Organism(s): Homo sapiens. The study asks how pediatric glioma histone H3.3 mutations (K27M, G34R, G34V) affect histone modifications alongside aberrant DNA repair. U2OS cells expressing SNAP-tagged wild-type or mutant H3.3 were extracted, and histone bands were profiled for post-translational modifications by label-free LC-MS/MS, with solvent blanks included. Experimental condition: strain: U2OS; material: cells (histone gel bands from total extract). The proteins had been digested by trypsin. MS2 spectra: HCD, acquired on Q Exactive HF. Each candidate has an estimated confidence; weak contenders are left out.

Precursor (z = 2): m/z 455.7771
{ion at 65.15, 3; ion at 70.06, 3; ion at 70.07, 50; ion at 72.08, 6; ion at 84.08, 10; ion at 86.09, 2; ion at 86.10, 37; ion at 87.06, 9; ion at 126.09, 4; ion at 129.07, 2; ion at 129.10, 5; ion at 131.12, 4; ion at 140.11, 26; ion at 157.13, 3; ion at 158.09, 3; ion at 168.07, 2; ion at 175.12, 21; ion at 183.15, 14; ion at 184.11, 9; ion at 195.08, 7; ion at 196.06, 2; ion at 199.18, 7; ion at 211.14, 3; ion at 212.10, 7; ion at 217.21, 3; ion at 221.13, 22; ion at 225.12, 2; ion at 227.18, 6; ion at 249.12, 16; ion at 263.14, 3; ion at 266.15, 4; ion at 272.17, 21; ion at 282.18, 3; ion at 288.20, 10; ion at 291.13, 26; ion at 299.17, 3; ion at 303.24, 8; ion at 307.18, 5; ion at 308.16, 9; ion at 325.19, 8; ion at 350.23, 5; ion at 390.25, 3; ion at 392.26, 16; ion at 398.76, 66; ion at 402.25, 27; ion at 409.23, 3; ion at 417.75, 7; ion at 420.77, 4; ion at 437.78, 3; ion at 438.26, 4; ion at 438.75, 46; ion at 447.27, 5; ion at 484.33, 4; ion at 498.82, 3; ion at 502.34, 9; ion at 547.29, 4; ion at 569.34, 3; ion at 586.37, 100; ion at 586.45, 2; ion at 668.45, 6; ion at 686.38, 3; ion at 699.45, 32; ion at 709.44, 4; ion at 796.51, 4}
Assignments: 175.12 (y1 +R), 288.20 (y2 +L), 402.25 (y3 +N), 586.37 (y4 +K(+56.03)), 699.45 (y5 +L), 350.23 (y5^2), 796.51 (y6 +P), 398.76 (y6^2), 212.10 (b2 +NP), 325.19 (b3 +L), 158.09 (y1-NH3), 569.34 (y4-NH3), 195.08 (b2-NH3), 307.18 (b3-H2O), 308.16 (b3-NH3), 87.06 (a1), 184.11 (a2), 447.27 (parent-NH3^2), 183.15 (int PL-CO), 211.14 (int PL), 299.17 (int K(+56.03)N), 70.07 (imm P), 86.10 (imm L/I)
Candidate sequences:
  NPLK(+56.03)NLR [highly likely]
Formula: C40H71N13O11; Calculated monoisotopic mass: 909.5396 Da; Error: +0.1 ppm; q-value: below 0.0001; Measured neutral mass: 909.540 Da